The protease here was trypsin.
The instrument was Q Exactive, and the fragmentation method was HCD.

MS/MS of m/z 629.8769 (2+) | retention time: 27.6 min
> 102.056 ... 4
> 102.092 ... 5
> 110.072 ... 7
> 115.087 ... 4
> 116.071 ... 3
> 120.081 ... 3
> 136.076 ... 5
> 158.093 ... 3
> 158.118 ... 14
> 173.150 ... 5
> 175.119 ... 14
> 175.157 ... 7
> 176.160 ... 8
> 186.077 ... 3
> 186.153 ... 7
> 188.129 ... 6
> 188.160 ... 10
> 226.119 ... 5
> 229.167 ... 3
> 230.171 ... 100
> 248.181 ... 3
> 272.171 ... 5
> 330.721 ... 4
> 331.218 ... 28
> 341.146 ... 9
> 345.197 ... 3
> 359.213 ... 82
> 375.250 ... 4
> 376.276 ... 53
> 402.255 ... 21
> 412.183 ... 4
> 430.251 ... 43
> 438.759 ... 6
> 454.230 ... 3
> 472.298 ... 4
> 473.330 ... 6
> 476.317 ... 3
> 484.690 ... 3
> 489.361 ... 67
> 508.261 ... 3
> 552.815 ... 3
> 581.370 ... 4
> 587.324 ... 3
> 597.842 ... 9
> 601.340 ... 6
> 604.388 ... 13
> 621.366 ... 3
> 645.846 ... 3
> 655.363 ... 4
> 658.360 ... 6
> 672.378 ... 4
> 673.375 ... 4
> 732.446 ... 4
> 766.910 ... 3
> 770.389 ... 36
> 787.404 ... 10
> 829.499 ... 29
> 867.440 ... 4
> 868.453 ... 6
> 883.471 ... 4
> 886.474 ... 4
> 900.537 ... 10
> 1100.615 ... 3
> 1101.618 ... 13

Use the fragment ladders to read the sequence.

The precursor at m/z 629.8769, charge 2+, has a neutral mass of 1257.739 Da.

The y ions, taken from the C-terminus, build up from water plus a proton (19.018):
y1 376.276: +357.258 = K(+229.16)
y2 489.361: +113.085 = L/I
y3 604.388: +115.027 = D
y4 732.446: +128.058 = Q
y5 829.499: +97.053 = P
y6 900.537: +71.038 = A
MH+ exceeds the last y ion by 358.21, corresponding to E with the terminal +229.16

b fragments, read from the N-terminus, starting with one proton (1.007):
b1 359.213: +358.206 = E with the terminal +229.16
b2 430.251: +71.038 = A
b4 655.363: +225.112 = possibly P + Q (order not shown)
b5 770.389: +115.026 = D
b6 883.471: +113.082 = L/I
Delta (MH+ - H2O - last b): 357.26 = K(+229.16)

With a calculated mass of 1257.733 Da, [TMT6plex]-EAPQDIK[TMT6plex] is the matched peptide. The ladders do not distinguish L from I.

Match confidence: almost certain, 99%
Marked peaks: 230.17 -> cleaved tag, 359.21 -> b1, 489.36 -> y2, 376.28 -> y1, 430.25 -> b2, 770.39 -> b5, 829.50 -> y5, 331.22 -> a1, 402.26 -> a2, 604.39 -> y3, 900.54 -> y6, 341.15 -> int. PQD, 226.12 -> int. PQ, 102.06 -> imm(E), 655.36 -> b4, 883.47 -> b6, 732.45 -> y4, 412.18 -> int. APQD, 454.23 -> int. PQDI, 621.37 -> precursor-NH3 2+